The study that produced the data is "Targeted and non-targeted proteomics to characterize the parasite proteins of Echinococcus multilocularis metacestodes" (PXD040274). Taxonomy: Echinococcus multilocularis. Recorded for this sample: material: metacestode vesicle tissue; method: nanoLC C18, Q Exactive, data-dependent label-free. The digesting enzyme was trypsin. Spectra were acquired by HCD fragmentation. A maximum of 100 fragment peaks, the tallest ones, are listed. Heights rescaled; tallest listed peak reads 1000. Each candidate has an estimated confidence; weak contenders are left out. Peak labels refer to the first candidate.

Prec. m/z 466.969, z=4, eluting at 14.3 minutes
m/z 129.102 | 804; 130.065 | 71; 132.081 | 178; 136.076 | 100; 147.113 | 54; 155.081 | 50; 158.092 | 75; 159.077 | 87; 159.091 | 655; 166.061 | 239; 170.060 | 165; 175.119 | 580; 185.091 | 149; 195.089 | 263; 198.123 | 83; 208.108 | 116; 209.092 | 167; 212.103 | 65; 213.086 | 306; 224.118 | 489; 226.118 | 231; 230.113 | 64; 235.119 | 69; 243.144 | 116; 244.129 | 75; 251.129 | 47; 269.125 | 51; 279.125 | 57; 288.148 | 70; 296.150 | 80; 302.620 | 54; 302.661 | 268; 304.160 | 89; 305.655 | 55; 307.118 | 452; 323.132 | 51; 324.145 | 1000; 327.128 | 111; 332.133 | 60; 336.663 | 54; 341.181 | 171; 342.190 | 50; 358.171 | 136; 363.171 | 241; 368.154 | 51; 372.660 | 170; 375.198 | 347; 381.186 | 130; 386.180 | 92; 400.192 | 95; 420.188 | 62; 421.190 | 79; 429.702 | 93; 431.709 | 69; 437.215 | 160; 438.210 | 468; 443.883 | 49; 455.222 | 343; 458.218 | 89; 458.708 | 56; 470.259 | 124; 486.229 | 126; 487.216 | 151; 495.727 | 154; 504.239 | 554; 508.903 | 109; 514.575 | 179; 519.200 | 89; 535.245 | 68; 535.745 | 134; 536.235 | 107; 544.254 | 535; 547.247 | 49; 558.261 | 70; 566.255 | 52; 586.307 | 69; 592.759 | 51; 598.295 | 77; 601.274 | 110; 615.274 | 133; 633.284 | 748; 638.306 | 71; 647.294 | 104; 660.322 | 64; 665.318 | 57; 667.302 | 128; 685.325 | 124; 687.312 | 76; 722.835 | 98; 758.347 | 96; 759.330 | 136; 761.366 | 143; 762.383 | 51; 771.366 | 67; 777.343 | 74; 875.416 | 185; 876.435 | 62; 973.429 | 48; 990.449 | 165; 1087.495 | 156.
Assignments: 158.092: y1-NH3, 159.091: imm. W, 175.119: y1, 185.091: internal-PD-CO, 212.103: internal-NP, 213.086: internal-PD, 235.119: internal-HP, 243.144: internal-KN, 244.129: internal-DK, 296.150: a2, 304.160: y2, 324.145: b2, 327.128: internal-NPD, 341.181: internal-PDK, 358.171: y3-NH3, 363.171: y9^3+, 375.198: y3, 381.186: y6^2+, 429.702: b7-NH3^2+, 438.210: b7^2+, 443.883: y11^3+, 455.222: internal-PDKN, 486.229: y4-H2O, 487.216: y4-NH3, 495.727: b8^2+, 504.239: y4, 514.575: y13^3+, 535.245: y9-H2O^2+, 535.745: y9-NH3^2+, 544.254: y9^2+, 592.759: y10-NH3^2+, 601.274: y10^2+, 615.274: y5-H2O, 633.284: y5, 647.294: b5-NH3, 665.318: y11^2+, 667.302: internal-PDKNPD, 722.835: y12^2+, 761.366: y6, 771.366: y13^2+, 875.416: b7, 973.429: b8-NH3, 990.449: b8, 1087.495: y9
Candidates:
#1 WHPDKNPDNKEEAER (secure, 99%)
Elemental formula: C79H117N25O28 | Intensity explained: 58% | Bond coverage: 13 of 14 | Neutral mass: 1863.847 Da | Order not fixed by the main ion series: W1-H2